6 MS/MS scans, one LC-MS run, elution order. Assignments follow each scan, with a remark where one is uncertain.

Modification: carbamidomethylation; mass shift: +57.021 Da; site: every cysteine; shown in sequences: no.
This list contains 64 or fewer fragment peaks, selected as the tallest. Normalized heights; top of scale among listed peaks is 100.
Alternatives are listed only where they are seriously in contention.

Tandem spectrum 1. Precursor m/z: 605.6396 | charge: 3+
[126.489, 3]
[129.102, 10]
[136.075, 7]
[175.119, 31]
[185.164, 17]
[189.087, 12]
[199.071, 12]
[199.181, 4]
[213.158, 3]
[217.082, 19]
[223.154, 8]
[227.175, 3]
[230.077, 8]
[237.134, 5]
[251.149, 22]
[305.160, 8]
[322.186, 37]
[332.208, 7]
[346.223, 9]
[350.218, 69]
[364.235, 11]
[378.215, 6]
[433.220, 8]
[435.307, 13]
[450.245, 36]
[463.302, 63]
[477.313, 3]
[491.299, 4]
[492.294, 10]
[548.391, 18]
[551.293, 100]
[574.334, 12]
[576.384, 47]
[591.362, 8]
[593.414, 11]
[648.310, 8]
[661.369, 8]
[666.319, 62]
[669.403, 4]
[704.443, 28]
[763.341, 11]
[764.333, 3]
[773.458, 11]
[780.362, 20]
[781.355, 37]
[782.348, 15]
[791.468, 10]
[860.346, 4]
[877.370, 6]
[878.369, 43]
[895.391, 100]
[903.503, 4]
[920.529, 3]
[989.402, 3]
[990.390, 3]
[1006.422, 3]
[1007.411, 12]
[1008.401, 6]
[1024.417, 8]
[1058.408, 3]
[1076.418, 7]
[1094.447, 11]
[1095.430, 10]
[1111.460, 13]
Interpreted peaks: 175.119 y1, 185.164 a2, 189.087 int(SE-CO), 199.071 int(SE-H2O), 199.181 int(LL-CO), 213.158 b2, 217.082 int(SE), 223.154 int(HL-CO), 227.175 int(LL), 230.077 int(N(deam)N), 237.134 int(VH), 251.149 int(HL), 305.160 y2-NH3, 322.186 y2, 332.208 b3-H2O, 350.218 b3, 364.235 int(HLL), 433.220 y3-NH3, 435.307 a4, 450.245 y3, 463.302 b4, 492.294 int(HLLQ), 548.391 a5, 551.293 y4, 576.384 b5, 648.310 y5-H2O, 666.319 y5, 704.443 b6, 763.341 y6-NH3, 773.458 b7-H2O, 780.362 y6, 791.468 b7, 877.370 y7-H2O, 878.369 y7-NH3, 895.391 y7, 1006.422 y8-H2O, 1007.411 y8-NH3, 1094.447 y9-NH3, 1111.460 y9
Potential peptides:
* LVHLLQSEN(deam)NDTQFR (65%)
* LVHLLQSENN(deam)DTQFR (35%)
Protein match: Vacuolar protein sorting-associated protein 35 (SMACR_01064, A0A8S8ZM29)
Protein's organism: Sordaria macrospora

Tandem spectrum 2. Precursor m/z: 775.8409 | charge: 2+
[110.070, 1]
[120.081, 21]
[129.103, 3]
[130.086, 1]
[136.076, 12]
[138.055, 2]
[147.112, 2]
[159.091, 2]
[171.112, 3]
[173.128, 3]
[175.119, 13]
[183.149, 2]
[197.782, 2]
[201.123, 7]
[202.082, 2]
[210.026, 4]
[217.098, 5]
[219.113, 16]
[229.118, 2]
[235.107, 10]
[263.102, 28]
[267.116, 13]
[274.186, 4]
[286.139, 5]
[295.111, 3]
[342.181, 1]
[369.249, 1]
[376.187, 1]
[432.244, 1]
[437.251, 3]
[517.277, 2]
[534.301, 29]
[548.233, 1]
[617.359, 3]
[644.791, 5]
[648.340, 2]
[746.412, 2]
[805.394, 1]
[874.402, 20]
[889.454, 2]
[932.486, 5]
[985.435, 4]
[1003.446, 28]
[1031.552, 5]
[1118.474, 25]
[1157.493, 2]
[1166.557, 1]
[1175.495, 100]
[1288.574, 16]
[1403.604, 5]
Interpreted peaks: 120.081 immonium F, 136.076 immonium Y, 171.112 int(IG), 175.119 y1, 201.123 int(DI-CO), 229.118 int(DI), 235.107 a2, 263.102 b2, 274.186 y2, 286.139 int(DIG), 376.187 b3, 437.251 y3, 517.277 y4-NH3, 534.301 y4, 548.233 b5, 644.791 y11++, 648.340 y5, 874.402 y7, 985.435 y8-H2O, 1003.446 y8, 1118.474 y9, 1157.493 y10-H2O, 1175.495 y10, 1288.574 y11, 1403.604 y12
Potential peptides:
* FDIGDED(-h2o)ENPYVR (80%)
* FDIGDEDE(-h2o)NPYVR (10%)
Protein match: DJ-1/PfpI domain-containing protein (SMACR_00892, A0A8S8ZPG9)
Protein's organism: Sordaria macrospora

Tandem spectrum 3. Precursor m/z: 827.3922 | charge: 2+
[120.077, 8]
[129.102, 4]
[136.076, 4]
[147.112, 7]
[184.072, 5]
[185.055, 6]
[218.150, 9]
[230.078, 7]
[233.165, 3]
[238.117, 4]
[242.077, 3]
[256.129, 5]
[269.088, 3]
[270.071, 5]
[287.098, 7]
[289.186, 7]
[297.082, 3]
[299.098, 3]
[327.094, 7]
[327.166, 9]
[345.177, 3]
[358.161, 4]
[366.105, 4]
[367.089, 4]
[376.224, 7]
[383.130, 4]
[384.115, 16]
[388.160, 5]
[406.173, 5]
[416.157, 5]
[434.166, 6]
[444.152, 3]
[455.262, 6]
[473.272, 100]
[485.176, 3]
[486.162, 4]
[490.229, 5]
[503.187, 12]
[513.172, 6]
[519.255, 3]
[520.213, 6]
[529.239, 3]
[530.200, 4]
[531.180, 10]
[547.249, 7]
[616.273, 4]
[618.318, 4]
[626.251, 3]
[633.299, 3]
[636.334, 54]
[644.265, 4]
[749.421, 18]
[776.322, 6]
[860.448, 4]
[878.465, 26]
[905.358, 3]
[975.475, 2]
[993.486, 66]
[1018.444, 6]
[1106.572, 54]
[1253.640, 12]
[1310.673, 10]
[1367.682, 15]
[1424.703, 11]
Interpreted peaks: 129.102 y1-H2O, 136.076 immonium Y, 147.112 y1, 218.150 y2, 230.078 b2, 238.117 int(PSA-H2O), 256.129 int(PSA), 269.088 b3-H2O, 270.071 b3-NH3, 287.098 b3, 289.186 y3, 327.094 b4-NH3, 327.166 int(PSAA), 358.161 int(LDE), 376.224 y4, 383.130 b5-H2O, 384.115 b5-NH3, 455.262 y5-H2O, 473.272 y5, 530.200 b6-H2O, 531.180 b6-NH3, 618.318 y6-H2O, 636.334 y6, 644.265 b7-NH3, 749.421 y7, 776.322 b8, 860.448 y8-H2O, 878.465 y8, 905.358 b9, 975.475 y9-H2O, 993.486 y9, 1018.444 b10, 1106.572 y10, 1253.640 y11, 1310.673 y12, 1367.682 y13, 1424.703 y14
Potential peptides:
* NN(deam)GGGFLDEIYPSAAK (98%)
Protein match: Formamidase (SMACR_03522, A0A8S9A2L7)
Protein's organism: Sordaria macrospora
Order not fixed by the main ion series: N1-N2

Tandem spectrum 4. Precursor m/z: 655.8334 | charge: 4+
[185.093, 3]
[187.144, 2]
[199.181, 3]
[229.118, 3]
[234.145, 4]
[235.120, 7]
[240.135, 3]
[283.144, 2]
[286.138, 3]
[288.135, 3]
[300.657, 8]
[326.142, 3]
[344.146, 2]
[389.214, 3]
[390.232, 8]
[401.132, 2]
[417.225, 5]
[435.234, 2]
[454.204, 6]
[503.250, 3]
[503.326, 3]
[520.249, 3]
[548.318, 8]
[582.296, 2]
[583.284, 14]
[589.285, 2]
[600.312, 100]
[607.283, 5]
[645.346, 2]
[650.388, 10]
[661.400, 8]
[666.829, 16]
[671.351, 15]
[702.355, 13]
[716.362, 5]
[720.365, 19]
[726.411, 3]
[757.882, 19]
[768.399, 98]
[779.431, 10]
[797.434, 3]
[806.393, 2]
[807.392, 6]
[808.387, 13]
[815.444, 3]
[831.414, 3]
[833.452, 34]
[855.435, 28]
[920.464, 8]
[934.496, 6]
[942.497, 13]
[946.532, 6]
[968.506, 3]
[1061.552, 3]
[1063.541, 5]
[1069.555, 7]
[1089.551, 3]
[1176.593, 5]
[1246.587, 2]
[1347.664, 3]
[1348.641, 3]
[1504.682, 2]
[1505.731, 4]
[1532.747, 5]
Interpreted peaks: 185.093 int(SP), 229.118 int(DL), 235.120 int(PH), 286.138 b3, 288.135 int(TW), 300.657 y5++, 344.146 int(LDD), 389.214 y3, 417.225 b8++, 435.234 int(LPHS), 454.204 int(PNNQ), 503.250 y4, 520.249 b5, 548.318 int(PHSIL), 583.284 y5-NH3, 600.312 y5, 607.283 b6, 661.400 int(PHSILL), 671.351 y6, 702.355 b7-H2O, 720.365 b7, 768.399 y7, 815.444 b8-H2O, 833.452 b8, 855.435 y8, 946.532 b9, 968.506 y9, 1061.552 b10, 1069.555 y10, 1176.593 b11, 1532.747 b14-H2O
Potential peptides:
* GDLPHSILLDDSTWTLSPAPNNQK via the M+1 peak (99%)
Protein match: Nuclear movement protein nudC (SMACR_05775, A0A8S8ZL94)
Protein's organism: Sordaria macrospora
Order not fixed by the main ion series: G1-L3, P4-H5, S12-W14, N22-K24

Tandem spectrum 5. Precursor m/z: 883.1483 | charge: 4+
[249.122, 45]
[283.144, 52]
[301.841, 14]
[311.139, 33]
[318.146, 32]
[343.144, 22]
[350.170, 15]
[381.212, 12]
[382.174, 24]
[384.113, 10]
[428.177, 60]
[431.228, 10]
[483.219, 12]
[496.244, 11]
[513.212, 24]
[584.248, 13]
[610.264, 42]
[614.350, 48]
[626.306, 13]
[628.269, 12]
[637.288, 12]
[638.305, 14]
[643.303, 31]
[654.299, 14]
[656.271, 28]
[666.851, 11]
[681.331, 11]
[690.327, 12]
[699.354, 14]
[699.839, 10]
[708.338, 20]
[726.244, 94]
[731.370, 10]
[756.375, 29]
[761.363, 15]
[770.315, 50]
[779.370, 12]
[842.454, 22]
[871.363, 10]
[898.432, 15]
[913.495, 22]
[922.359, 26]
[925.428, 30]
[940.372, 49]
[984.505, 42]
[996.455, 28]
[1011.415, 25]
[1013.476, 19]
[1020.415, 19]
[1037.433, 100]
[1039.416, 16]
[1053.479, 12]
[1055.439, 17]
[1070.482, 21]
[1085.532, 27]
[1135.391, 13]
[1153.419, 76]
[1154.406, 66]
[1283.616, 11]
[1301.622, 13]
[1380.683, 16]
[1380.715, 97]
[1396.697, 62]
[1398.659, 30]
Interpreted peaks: 283.144 a2, 311.139 b2, 382.174 b3, 384.113 y3, 428.177 int(PSGGE), 483.219 b4, 628.269 y6-H3PO4, 637.288 b6-H2O, 708.338 b7-H2O, 726.244 y6, 779.370 b8-H2O, 871.363 y9-H3PO4, 925.428 b9, 996.455 b10, 1055.439 y11-H3PO4, 1135.391 y11-H2O, 1153.419 y11
Potential peptides:
* YFATTAAAQATGPLMGAATEAGNPIPSGGEPMNTS(ph)P (50%)
* YFATTAAAQATGPLMGAATEAGNPIPSGGEPMNT(ph)SP (5%)

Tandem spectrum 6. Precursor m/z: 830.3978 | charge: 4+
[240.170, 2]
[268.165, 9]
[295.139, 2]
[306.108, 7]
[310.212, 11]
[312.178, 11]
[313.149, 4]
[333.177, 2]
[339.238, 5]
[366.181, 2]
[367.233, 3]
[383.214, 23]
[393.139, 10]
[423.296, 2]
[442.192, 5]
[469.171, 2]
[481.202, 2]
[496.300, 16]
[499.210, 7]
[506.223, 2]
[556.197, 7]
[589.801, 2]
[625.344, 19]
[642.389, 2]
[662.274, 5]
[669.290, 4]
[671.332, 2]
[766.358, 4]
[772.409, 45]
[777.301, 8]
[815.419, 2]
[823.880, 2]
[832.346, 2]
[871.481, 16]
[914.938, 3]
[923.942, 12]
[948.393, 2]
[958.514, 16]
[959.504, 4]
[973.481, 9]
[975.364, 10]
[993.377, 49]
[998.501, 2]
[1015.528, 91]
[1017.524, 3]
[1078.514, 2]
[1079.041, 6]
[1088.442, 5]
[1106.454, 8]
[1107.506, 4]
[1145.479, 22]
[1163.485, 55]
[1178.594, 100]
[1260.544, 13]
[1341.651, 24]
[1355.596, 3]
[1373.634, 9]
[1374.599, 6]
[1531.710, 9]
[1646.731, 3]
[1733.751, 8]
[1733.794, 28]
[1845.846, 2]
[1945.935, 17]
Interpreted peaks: 268.165 int(LGP), 295.139 b4-H2O, 306.108 int(DW(kyn)), 310.212 int(PLV), 312.178 y2, 313.149 b4, 366.181 b5-H2O, 367.233 int(GPLV), 383.214 y3, 393.139 int(SDW(kyn)), 423.296 int(PLVL), 442.192 int(PASAD), 469.171 int(DW(kyn)Y), 481.202 b6-H2O, 496.300 y4, 499.210 b6, 506.223 int(LSDW(kyn)), 589.801 y10++, 625.344 y5, 662.274 b7, 671.332 y11++, 766.358 y12++, 772.409 y6, 777.301 b8, 823.880 y13++, 871.481 y7, 914.938 y15-H2O++, 923.942 y15++, 958.514 y8, 973.481 y16++, 975.364 b10-H2O, 993.377 b10, 998.501 y9-NH3, 1015.528 y9, 1088.442 b11-H2O, 1106.454 b11, 1145.479 b12-H2O, 1163.485 b12, 1178.594 y10, 1260.544 b13, 1341.651 y11, 1355.596 b14-H2O, 1373.634 b14, 1531.710 y12, 1646.731 y13, 1733.794 y14, 1945.935 y16
Potential peptides:
* GPASADYDTDLGPLVLSDW(kyn)YYGSVFEIAHR (90%)
Protein match: laccase (SMACR_08663, A0A8S8ZMV0)
Protein's organism: Sordaria macrospora
Order not fixed by the main ion series: G1-S4, A5-D6, T9-D10, H29-R30

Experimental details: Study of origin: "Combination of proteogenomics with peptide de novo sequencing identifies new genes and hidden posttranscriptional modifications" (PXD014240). The sample derives from Sordaria macrospora. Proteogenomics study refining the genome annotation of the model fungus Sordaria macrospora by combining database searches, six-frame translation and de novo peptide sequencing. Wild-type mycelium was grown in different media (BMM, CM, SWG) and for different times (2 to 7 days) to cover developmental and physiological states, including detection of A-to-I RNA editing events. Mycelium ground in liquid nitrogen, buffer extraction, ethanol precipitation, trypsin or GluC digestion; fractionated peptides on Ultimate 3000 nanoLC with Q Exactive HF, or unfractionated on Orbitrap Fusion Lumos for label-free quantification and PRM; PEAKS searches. Conditions of this sample: strain: R19027 (wild type); genotype: wild type; genome: PRJNA391581; material: mycelium; time: 7 days; medium: BMM liquid medium; method: trypsin digestion, pH 8. For digestion, trypsin was used.